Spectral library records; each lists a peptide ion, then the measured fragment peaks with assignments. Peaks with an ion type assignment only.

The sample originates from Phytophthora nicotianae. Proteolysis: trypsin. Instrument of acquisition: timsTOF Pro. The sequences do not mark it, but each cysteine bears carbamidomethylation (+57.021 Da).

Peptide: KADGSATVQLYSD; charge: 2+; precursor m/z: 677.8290
971.522 : 10000 (b10)
858.436 : 5610 (b9)
1134.579 : 3313 (b11)
730.375 : 2771 (b8)
1221.610 : 1558 (b12)
712.368 : 747 (b8-H2O)
954.499 : 595 (b10-NH3)
953.513 : 538 (b10-H2O)
668.829 : 479 (parent-H2O 2+)
625.287 : 469 (y5)
613.299 : 461 (b7-H2O)
631.311 : 433 (b7)
384.143 : 419 (y3)
530.258 : 414 (b6)
365.692 : 310 (b8 2+)
341.223 : 252 (internal-VQL)
479.212 : 183 (y4-H2O)
1116.563 : 179 (b11-H2O)
825.404 : 175 (y7)
Certainty: very high

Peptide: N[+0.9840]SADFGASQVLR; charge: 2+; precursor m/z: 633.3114
730.426 : 10000 (y7)
877.496 : 6401 (y8)
992.520 : 4026 (y9)
1265.616 : 2842 (parent)
673.400 : 2244 (y6)
602.363 : 2032 (y5)
389.129 : 1290 (b4)
624.805 : 1151 (parent-NH3 2+)
1063.559 : 947 (y10)
518.190 : 713 (b5-H2O)
536.202 : 604 (b5)
624.306 : 566 (parent-H2O 2+)
371.123 : 551 (b4-H2O)
978.426 : 434 (b10)
593.213 : 367 (b6)
664.261 : 345 (b7)
575.804 : 340 (y11 2+)
1150.600 : 278 (y11)
879.347 : 243 (b9)
Certainty: very high